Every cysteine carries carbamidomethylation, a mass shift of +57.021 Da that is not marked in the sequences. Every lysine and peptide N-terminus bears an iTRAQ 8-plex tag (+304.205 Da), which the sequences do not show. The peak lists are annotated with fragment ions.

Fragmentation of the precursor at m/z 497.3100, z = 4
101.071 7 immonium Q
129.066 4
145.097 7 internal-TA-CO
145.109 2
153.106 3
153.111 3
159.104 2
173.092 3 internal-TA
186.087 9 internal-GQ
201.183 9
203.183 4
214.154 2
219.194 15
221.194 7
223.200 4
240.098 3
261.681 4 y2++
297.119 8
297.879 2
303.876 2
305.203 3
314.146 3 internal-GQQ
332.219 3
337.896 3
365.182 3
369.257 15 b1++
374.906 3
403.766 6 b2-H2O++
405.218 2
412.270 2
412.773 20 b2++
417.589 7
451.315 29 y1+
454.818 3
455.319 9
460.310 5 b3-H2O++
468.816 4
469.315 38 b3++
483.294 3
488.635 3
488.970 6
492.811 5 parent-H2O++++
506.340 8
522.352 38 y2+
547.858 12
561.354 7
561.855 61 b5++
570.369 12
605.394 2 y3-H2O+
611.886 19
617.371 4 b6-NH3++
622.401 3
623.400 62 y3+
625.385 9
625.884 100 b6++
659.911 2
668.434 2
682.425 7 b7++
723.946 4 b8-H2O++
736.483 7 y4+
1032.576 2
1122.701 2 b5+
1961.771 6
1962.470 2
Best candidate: KSIGQQITAK [0.99]
Elemental formula: C67[13C]21H156N23[15N]3O24; Observed mass: 1985.211 Da

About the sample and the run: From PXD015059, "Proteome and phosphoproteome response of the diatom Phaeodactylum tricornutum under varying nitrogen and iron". The analysed material came from Phaeodactylum tricornutum. Conditions of this sample: material: cells; fraction: fraction 2. Spectrometer: LTQ Orbitrap Velos.